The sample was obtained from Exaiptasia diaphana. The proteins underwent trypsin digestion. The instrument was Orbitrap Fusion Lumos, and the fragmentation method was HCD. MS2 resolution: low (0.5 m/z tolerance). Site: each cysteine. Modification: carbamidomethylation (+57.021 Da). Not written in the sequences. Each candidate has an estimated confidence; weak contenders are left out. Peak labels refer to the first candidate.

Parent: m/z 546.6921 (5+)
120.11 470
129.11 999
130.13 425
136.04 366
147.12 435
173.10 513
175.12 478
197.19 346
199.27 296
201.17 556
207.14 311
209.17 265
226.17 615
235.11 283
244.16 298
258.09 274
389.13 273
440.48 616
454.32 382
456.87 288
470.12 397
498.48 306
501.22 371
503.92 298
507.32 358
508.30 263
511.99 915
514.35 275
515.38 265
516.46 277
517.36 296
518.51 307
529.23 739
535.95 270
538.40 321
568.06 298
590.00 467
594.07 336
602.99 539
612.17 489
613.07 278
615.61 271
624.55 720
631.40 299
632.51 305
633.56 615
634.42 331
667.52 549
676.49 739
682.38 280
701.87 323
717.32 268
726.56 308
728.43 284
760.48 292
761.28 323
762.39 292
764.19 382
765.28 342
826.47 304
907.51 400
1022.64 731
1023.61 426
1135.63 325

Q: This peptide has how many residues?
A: 24 residues long.

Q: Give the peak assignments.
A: 147.12 = y1+; 516.46 = y4+; 631.40 = y5+; 760.48 = y6+; 907.51 = y7+; 1022.64 = y8+; 1135.63 = y9+; 726.56 = y19+++; 244.16 = b2+; 440.48 = b4+; 682.38 = b6+; 590.00 = b11++; 633.56 = b12++; 129.11 = y1-H2O+; 498.48 = y4-H2O+; 120.11 = imm(F); 1023.61 = y8+ M+1

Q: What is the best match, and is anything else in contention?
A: DKPVLEGRPGESLESLDFEDLKKK [secure, 99%]

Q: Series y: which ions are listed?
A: y1, y4, y5, y6, y7, y8, y9 and y19.

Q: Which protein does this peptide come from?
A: Pyruvate carboxylase (A0A913X010), residues 987 to 1010.